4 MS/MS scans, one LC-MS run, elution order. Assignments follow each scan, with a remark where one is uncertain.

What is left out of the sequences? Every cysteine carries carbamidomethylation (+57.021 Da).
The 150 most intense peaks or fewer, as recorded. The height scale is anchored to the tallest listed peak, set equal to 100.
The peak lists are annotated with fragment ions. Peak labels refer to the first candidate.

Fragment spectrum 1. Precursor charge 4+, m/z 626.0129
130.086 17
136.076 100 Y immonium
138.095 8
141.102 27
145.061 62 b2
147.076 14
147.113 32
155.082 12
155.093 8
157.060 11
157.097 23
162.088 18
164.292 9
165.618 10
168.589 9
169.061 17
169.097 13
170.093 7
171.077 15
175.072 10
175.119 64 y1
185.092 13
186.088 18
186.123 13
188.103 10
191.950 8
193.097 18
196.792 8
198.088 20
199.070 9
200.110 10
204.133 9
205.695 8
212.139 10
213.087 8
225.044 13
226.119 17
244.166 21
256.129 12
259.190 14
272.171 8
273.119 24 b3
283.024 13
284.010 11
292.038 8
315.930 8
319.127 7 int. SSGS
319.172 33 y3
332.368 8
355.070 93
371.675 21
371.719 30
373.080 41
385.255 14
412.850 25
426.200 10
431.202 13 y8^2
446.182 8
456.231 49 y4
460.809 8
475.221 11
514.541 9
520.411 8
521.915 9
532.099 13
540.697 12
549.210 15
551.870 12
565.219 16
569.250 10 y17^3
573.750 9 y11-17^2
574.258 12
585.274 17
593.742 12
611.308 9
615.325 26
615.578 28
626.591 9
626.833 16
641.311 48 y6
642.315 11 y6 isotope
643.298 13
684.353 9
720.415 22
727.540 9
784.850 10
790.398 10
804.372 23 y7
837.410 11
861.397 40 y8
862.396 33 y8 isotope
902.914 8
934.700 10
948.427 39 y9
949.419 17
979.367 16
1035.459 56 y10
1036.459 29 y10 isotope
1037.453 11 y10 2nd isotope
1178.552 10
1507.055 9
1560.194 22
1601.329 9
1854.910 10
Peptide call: SGQSSYGQ[Deamidated]HSSGSSQSSGYGQHGSR
Confidence: fair, 80%
Close rivals: SGQSSYGQHSSGSSQ[Deamidated]SSGYGQHGSR (speculative, 10%); SGQ[Deamidated]SSYGQHSSGSSQSSGYGQHGSR (speculative, 5%)

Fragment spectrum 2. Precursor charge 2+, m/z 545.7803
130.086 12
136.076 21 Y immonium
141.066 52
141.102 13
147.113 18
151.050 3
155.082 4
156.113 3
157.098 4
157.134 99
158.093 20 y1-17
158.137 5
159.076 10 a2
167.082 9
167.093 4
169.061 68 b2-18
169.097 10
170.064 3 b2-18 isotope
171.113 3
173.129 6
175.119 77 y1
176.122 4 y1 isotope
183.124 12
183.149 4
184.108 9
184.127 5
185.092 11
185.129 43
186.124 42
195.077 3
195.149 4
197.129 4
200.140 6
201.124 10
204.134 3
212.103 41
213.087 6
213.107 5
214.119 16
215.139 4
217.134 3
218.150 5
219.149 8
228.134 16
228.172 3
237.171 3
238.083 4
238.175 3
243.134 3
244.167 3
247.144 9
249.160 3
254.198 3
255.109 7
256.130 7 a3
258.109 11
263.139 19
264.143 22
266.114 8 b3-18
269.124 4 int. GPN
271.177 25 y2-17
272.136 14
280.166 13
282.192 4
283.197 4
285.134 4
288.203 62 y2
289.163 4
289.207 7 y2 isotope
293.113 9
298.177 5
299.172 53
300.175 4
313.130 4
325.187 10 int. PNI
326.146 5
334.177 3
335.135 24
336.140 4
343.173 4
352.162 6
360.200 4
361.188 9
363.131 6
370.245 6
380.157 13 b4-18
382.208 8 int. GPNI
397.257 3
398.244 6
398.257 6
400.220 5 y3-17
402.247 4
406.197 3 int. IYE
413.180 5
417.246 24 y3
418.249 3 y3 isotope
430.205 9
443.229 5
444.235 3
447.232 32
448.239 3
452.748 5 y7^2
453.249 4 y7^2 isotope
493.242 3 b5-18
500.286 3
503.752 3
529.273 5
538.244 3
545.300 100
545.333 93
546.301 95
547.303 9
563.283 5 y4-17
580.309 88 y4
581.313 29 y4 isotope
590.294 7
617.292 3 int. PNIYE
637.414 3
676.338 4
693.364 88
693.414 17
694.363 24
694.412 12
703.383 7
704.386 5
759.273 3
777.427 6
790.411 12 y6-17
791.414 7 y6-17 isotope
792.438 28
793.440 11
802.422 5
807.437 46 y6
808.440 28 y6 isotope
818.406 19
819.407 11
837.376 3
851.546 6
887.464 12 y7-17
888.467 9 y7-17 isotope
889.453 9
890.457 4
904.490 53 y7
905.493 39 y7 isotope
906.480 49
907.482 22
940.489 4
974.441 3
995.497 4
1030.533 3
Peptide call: [Acetyl]-SGPNIYELR
Confidence: firm, 99%
Close rivals: nothing close
PTMs: acetylation on the N-terminus
Precursor error: +0.5 ppm
Cleavages seen: 6 of 8

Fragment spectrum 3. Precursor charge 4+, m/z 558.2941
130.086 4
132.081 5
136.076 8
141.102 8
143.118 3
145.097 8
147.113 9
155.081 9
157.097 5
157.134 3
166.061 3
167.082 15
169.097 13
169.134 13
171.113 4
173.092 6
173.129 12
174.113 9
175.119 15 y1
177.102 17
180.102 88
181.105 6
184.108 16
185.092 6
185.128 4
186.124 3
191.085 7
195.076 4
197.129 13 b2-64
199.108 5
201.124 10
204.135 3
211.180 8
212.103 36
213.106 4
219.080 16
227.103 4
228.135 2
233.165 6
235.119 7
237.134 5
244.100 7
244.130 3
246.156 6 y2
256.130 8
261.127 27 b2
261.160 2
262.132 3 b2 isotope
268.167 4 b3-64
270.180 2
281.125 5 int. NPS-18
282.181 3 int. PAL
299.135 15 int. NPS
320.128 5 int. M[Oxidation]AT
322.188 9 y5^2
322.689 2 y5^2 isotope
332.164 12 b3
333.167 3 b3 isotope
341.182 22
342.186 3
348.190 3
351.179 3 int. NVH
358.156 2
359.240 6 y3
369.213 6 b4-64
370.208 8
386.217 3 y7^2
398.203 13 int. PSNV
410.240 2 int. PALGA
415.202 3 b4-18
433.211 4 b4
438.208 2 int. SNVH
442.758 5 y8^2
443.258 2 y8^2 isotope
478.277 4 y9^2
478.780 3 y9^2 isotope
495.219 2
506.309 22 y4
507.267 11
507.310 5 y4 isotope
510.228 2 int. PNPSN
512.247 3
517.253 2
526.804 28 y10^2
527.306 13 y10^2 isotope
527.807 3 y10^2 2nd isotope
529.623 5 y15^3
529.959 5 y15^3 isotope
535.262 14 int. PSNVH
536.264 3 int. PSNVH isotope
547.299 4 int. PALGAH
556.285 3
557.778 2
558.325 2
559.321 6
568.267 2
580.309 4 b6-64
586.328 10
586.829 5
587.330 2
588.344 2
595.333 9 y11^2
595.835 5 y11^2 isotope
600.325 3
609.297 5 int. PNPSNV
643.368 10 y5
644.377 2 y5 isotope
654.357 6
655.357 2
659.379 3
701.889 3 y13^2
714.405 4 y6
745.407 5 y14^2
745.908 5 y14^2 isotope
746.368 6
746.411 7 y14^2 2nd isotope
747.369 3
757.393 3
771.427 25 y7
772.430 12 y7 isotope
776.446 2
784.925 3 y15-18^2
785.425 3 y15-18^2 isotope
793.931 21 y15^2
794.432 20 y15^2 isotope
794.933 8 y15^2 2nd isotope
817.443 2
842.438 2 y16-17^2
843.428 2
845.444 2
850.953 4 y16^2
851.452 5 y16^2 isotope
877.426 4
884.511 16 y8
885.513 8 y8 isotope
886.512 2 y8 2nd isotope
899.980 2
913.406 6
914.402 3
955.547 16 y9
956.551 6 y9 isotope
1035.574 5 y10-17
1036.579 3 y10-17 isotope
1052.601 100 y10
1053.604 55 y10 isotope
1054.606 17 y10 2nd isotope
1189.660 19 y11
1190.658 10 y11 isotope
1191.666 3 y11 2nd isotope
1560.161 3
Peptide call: LM[Oxidation]ATPNPSNVHPALGAHFIAR
Confidence: firm, 99%
Close rivals: nothing close
PTMs: oxidation on M2
Precursor error: -0.2 ppm
Cleavages seen: 18 of 20

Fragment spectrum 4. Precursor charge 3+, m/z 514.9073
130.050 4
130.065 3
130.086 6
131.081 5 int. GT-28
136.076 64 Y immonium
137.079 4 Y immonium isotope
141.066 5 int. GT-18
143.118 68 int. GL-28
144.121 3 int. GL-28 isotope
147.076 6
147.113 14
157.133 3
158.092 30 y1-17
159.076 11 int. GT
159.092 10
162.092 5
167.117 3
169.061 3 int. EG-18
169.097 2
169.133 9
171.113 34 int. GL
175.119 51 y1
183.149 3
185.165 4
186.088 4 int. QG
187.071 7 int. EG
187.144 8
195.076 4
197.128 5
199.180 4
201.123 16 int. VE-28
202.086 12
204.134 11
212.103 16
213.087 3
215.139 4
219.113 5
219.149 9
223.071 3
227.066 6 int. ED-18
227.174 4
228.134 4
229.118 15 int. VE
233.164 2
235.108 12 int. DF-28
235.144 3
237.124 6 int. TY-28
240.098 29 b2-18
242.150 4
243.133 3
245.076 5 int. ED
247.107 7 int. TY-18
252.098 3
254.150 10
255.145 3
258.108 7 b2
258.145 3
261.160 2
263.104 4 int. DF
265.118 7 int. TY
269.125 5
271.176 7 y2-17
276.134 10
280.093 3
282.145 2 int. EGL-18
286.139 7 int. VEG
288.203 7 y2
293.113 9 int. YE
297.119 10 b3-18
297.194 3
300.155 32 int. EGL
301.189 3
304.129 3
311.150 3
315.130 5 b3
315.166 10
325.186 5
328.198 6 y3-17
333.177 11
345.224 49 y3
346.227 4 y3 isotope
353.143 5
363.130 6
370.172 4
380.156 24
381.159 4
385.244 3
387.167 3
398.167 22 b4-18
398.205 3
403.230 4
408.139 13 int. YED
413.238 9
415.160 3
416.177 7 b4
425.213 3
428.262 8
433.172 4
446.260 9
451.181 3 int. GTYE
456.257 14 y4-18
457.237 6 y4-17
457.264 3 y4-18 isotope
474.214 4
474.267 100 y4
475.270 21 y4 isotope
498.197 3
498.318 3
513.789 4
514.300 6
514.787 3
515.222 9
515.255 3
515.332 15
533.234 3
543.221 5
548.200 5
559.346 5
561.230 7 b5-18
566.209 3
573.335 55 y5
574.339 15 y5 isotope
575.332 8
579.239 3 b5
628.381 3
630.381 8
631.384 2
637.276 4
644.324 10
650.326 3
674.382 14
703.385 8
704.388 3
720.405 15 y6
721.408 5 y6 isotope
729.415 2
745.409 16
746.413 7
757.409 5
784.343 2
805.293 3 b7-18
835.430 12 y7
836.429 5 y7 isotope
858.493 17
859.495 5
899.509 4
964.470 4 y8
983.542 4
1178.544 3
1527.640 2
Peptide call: EQGTYEDFVEGLR
Confidence: firm, 99%
Close rivals: nothing close
PTMs: none
Precursor error: +0.2 ppm
Cleavages seen: 11 of 12

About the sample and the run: The sample under study is from Homo sapiens. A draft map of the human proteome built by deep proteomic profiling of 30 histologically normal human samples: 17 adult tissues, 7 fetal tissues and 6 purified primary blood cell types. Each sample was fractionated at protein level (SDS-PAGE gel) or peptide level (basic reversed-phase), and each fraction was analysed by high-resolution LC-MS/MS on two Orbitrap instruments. Sample conditions: clinical group: histologically normal; time: fetal; material: heart; extract: SDS-PAGE gel protein fractionation; method: gel fractionation, LTQ Orbitrap Velos; fraction: 20. Digestion protease: trypsin. Ion dissociation was performed by HCD.